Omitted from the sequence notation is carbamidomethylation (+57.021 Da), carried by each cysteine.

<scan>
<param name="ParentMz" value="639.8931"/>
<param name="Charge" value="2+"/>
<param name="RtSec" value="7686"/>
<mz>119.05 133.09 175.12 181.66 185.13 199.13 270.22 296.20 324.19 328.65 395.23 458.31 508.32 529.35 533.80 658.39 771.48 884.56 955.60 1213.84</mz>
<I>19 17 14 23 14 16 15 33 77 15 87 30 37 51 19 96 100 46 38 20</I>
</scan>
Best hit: [Gln->pyro-Glu]-QVIALLEAGLLR, probability 99%
PTMs: cyclisation to pyroglutamate on the N-terminus
Elemental formula: C59H103N15O16
Calculated mass: 1277.7707 Da
Precursor mass error: +0.7 ppm
Explained intensity: 81%
Organism: Mycobacterium tuberculosis
Precursor neutral mass: 1277.772 Da
Ions assigned:
771.48 y7
658.39 y6
395.23 b4
324.19 b3
529.35 y5
884.56 y8
955.60 y9
508.32 b5
296.20 a3
458.31 y4
185.13 IA internal
175.12 y1

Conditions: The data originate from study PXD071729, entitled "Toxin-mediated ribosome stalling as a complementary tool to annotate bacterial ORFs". The biological material was derived from Mycobacterium tuberculosis H37Rv. Cleavage enzyme: trypsin. MS/MS acquired on Orbitrap Eclipse.